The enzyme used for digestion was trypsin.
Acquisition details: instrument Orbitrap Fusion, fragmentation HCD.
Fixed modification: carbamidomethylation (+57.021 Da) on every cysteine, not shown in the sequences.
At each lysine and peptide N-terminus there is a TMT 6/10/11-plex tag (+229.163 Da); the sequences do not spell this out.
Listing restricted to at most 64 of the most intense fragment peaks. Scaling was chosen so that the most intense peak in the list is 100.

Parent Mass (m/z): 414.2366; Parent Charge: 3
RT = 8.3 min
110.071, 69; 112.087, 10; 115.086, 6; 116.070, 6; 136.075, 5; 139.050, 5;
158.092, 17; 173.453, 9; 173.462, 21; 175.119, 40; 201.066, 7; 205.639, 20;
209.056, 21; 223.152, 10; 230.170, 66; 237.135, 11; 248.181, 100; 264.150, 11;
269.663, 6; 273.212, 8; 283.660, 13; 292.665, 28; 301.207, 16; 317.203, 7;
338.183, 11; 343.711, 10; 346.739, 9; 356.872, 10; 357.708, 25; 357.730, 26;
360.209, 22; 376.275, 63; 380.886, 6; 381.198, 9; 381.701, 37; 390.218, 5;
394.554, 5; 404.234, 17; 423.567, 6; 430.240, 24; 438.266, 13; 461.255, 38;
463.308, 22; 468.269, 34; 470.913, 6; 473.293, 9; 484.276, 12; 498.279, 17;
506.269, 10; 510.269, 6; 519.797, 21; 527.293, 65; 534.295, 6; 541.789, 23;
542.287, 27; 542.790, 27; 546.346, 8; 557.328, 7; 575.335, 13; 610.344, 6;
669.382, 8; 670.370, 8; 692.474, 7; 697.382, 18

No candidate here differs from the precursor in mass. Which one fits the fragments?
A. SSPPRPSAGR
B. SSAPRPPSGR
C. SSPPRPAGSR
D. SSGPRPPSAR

Answer: D
How many b and y ions does each candidate match? 3 for A, 4 for B, 3 for C and 9 for D.

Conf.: 99%
Fragment annotation: 112.087 (imm(R-NH3)), 158.092 (y1-NH3), 175.119 (y1), 230.170 (whole tag), 264.150 (y5(2+)), 317.203 (b1), 357.708 (b5(2+)), 404.234 (b2), 430.240 (y4), 461.255 (b3), 498.279 (b8(2+)), 510.269 (y5-NH3), 527.293 (y5), 697.382 (b5-NH3)